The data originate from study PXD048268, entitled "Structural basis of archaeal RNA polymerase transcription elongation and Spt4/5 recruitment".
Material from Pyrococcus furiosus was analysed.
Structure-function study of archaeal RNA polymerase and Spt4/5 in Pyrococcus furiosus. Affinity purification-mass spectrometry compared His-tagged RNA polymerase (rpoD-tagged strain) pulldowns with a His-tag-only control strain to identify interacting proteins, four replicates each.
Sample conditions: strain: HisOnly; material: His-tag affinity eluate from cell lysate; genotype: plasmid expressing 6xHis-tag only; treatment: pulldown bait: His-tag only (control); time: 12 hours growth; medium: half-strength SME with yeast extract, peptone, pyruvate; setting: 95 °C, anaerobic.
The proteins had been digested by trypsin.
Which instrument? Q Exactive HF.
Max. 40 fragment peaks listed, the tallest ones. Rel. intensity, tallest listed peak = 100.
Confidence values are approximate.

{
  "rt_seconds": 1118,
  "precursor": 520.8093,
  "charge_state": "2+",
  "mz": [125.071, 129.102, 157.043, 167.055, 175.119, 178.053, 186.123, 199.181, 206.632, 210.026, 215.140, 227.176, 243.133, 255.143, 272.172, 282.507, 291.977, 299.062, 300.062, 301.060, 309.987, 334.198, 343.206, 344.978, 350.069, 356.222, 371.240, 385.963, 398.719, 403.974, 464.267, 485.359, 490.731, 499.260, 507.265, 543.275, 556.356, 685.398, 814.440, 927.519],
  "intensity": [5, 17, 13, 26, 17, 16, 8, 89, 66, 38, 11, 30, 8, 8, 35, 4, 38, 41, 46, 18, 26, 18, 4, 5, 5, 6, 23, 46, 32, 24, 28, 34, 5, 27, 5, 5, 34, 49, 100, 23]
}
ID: ILEEGKVPR [near certain, 99%]
Modified residues: none | Chemical formula: C46H81N13O14 | Explained intensity: 51% | Backbone bonds with an ion: 7 of 8 | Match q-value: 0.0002 | Source protein: Thermostable carboxypeptidase 1 (PF0456, Q8U3L0) | Organism: Pyrococcus furiosus | Observed mass: 1039.604 Da | Order not fixed by the main ion series: G5-K6
Annotated peaks:
  814.44 y7
  199.18 a2
  685.40 y6
  272.17 y2
  556.36 y5
  398.72 y7-H2O++
  227.18 b2
  464.27 y8++
  371.24 y3
  927.52 y8
  334.20 y6-H2O++
  175.12 y1
  215.14 int(LE-CO)
  243.13 int(LE)
  255.14 y2-NH3
  186.12 int(GK)
  356.22 b3
  343.21 y6++